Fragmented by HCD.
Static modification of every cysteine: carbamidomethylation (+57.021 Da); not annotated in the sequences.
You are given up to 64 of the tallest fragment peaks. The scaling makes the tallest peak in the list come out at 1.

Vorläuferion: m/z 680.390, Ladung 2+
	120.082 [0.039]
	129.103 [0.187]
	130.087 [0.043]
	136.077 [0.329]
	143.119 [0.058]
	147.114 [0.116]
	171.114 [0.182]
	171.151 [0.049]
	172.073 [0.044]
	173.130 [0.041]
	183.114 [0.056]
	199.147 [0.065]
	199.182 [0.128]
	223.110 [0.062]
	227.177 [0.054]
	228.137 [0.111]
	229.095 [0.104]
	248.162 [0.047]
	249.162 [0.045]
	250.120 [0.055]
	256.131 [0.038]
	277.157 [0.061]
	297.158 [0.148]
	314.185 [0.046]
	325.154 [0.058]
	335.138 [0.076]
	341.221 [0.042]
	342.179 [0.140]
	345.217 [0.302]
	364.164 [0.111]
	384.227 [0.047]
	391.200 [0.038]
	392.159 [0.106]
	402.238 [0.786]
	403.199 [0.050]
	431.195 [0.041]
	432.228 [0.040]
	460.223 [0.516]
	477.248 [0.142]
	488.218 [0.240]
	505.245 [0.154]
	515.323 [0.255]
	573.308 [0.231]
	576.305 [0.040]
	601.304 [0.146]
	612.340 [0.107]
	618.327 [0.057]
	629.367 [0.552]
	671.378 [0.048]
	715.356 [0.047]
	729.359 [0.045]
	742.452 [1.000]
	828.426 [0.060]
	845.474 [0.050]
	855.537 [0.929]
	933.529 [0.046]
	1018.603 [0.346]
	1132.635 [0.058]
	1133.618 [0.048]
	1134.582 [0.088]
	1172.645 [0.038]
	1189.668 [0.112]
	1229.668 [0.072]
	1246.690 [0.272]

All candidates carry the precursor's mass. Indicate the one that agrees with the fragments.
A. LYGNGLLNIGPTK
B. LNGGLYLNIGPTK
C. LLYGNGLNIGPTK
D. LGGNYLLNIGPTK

D = LGGNYLLNIGPTK. b and y ions with a match: 12 for A, 13 for B, 10 for C and 17 for D.

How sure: high, 99%
Matched peaks: 147.11 (y1) | 248.16 (y2) | 345.22 (y3) | 402.24 (y4) | 515.32 (y5) | 629.37 (y6) | 742.45 (y7) | 855.54 (y8) | 1018.60 (y9) | 1132.64 (y10) | 1189.67 (y11) | 1246.69 (y12) | 171.11 (b2) | 228.14 (b3) | 342.18 (b4) | 505.25 (b5) | 618.33 (b6) | 129.10 (y1-H2O) | 130.09 (y1-NH3) | 384.23 (y4-H2O) | 612.34 (y6-NH3) | 1172.65 (y11-NH3) | 1229.67 (y12-NH3) | 325.15 (b4-NH3) | 488.22 (b5-NH3) | 601.30 (b6-NH3) | 828.43 (b8-NH3) | 143.12 (a2) | 314.19 (a4) | 477.25 (a5) | 172.07 (int GN) | 199.18 (int LL-CO) | 227.18 (int LL) | 229.10 (int GGN) | 249.16 (int YL-CO) | 256.13 (int GPT) | 277.16 (int YL) | 335.14 (int GNY) | 341.22 (int LLN) | 391.20 (int NYL) | 392.16 (int GGNY) | 136.08 (imm. Y)